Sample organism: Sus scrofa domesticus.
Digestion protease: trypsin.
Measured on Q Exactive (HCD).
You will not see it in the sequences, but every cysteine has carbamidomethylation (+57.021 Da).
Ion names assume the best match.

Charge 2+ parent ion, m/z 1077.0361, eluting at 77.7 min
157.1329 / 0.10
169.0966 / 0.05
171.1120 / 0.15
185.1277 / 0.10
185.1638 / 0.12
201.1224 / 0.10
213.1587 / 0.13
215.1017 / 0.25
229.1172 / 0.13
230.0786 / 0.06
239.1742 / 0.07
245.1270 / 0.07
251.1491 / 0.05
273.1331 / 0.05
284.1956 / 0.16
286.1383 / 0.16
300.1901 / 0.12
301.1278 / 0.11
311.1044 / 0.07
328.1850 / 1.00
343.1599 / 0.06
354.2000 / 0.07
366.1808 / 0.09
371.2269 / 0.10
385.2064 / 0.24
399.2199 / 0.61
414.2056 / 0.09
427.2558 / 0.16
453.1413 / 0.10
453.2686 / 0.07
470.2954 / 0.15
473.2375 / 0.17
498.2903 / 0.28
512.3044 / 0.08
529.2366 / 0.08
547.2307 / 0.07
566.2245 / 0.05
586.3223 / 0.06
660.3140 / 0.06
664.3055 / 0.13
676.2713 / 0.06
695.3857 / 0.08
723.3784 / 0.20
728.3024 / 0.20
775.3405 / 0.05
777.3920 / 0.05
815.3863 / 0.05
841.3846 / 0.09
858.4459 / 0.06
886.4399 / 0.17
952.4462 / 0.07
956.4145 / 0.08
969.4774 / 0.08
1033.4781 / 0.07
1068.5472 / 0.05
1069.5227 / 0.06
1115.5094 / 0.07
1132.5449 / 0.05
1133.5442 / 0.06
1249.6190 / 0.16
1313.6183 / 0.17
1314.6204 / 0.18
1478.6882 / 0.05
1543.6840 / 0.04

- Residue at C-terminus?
  Tyrosine, Y.

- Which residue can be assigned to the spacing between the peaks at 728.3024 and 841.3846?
  The spacing comes out at 113.0822. That corresponds to leucine or isoleucine (L/I), residue mass 113.0841.

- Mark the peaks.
  215.1017 is b2; 284.1956 is int IVA; 300.1901 is a3; 328.1850 is b3; 343.1599 is int IND; 399.2199 is int DIVA; 427.2558 is b4; 470.2954 is a5; 473.2375 is int DPFI; 498.2903 is b5; 529.2366 is int DLHY; 547.2307 is int HYM(+15.99)V; 586.3223 is int PFIDL; 664.3055 is y5-CH4SO; 723.3784 is int PFIDLH; 728.3024 is y5; 777.3920 is y6-CH4SO; 841.3846 is y6; 956.4145 is y7; 1249.6190 is y10-CH4SO; 1313.6183 is y10; 1314.6204 is y10 M+1; 1478.6882 is y12-CH4SO

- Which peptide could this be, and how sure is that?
  * VDIVAINDPFIDLHYM(+15.99)VY (prob. 98%)

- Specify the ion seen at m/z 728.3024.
  Ion: y5. m/z: 728.3024. Corresponds to the last 5 residues (HYMVY), charge 1+.

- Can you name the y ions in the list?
  y5, y6, y7 and y10.